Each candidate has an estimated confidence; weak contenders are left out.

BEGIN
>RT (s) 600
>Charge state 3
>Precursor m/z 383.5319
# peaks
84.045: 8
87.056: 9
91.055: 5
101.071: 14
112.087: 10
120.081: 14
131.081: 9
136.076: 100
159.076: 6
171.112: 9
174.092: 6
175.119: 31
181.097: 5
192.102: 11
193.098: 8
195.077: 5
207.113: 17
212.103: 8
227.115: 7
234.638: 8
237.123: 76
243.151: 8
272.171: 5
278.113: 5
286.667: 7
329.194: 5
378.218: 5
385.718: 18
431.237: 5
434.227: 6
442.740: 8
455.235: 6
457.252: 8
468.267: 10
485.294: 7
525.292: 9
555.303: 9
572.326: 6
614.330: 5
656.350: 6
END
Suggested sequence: TYNPTSPGRR
Reliability: high, 99%
Not ruled out: none in contention
PTMs: none
Monoisotopic mass: 1147.5734 Da
Matched intensity: 66%
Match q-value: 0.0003
Neutral mass: 1147.574 Da
Order not shown by the fragments: T1-Y2, P4-T5, P7-R9
Fragment ions:
- 175.119: y1
- 485.294: y4
- 243.151: y4++
- 572.326: y5
- 286.667: y5++
- 385.718: y7++
- 442.740: y8++
- 468.267: y4-NH3
- 234.638: y4-NH3++
- 555.303: y5-NH3
- 656.350: y6-NH3
- 434.227: y8-NH3++
- 237.123: a2
- 212.103: internal NP
- 278.113: internal YN
- 87.056: N immonium
- 112.087: R-NH3 immonium
- 136.076: Y immonium

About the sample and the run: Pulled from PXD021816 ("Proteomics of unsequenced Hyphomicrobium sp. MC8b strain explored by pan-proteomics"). Sample: Hyphomicrobium sp. MC8b. Sample conditions: strain: MC8b; material: cells; medium: mineral minimal medium; time: exponential phase; genome: PRJEB40967. Proteins were cut into peptides with trypsin. The mass spectrometer was Q Exactive HF.